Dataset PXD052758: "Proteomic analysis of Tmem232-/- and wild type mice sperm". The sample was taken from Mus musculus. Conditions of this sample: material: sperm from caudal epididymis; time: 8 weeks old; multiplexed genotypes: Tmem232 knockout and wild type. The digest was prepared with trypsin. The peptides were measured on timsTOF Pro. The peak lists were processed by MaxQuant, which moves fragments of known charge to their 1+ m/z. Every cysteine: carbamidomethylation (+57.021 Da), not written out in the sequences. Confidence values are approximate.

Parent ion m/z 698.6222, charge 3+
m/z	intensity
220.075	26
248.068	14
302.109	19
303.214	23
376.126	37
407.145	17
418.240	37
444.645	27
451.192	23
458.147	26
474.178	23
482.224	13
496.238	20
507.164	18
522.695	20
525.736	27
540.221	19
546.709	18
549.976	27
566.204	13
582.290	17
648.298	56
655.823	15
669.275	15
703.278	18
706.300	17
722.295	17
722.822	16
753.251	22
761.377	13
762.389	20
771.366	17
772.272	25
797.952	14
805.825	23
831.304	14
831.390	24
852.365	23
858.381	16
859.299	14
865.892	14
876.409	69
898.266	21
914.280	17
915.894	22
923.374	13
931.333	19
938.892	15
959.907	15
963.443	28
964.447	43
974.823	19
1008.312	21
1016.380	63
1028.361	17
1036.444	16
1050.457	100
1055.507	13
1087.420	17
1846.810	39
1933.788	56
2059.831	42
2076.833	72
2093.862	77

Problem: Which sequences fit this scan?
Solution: CSQEEHCLSSDLDDDRK
Posterior probability: 99%

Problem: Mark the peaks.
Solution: 303.214 (y2 +RK) | 418.240 (y3 +D) | 648.298 (y5 +DD) | 761.377 (y6 +L) | 876.409 (y7 +D) | 963.443 (y8 +S) | 482.224 (y8^2+) | 1050.457 (y9 +S) | 525.736 (y9^2+) | 582.290 (y10^2+ +L) | 1846.810 (y15) | 1933.788 (y16 +S) | 248.068 (b2 +CS) | 376.126 (b3 +Q) | 522.695 (b8^2+) | 566.204 (b9^2+ +S) | 858.381 (y7-H2O) | 753.251 (b6-H2O) | 914.280 (b7-NH3) | 220.075 (a2) | 540.221 (int EHCL)

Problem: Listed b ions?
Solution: b2, b3, b8 and b9.

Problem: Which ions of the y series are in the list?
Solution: y2, y3, y5, y6, y7, y8, y9, y10, y15 and y16.